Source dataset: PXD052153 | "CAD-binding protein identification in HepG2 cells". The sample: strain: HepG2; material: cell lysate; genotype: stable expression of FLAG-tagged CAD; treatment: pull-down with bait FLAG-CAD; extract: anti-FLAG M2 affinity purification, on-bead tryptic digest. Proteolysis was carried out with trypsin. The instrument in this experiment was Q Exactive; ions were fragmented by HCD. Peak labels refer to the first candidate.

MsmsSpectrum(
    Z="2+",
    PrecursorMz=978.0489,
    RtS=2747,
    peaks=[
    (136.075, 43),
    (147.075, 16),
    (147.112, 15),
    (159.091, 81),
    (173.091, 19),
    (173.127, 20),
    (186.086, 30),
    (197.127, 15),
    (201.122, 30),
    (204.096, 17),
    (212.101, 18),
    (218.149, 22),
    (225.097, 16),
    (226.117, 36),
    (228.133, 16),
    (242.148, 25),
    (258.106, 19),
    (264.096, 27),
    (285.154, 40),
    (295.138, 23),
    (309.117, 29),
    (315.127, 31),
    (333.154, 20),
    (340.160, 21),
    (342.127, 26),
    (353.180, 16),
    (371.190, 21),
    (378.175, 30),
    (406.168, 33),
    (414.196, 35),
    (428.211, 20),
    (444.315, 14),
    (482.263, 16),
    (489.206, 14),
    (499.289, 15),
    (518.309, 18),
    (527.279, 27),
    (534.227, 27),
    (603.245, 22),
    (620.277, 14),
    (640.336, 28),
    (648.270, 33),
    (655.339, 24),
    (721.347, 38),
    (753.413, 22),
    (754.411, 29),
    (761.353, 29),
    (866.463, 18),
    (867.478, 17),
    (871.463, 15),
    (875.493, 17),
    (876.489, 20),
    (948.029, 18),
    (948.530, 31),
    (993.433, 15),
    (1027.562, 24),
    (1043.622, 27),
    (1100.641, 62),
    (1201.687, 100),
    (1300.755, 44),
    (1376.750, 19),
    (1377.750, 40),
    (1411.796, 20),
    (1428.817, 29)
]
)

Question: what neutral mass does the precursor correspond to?
In daltons, 1954.083, from (m/z − 1.00728) × 2.

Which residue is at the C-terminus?
It is lysine (K).

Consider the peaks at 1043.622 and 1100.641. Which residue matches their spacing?
The residue matching the gap of 57.019 is glycine (G), residue mass 57.021.

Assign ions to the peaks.
y1 = 147.11, y2 = 218.15, y4 = 444.32, y9 = 1043.62, y10 = 1100.64, y11 = 1201.69, y12 = 1300.76, y13 = 1428.82, b3 = 285.15, b4 = 414.20, b5 = 527.28, b6 = 655.34, b7 = 754.41, y2-NH3 = 201.12, y13-NH3 = 1411.80, internal GQE = 315.13, internal QEL-H2O = 353.18, internal QEL = 371.19, internal GQEL = 428.21

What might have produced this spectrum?
VGQELQVTGPFNLQLIAK (confidence 99%)

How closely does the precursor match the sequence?
The theoretical value, m/z 978.0517, yields a relative error of -2.8 ppm.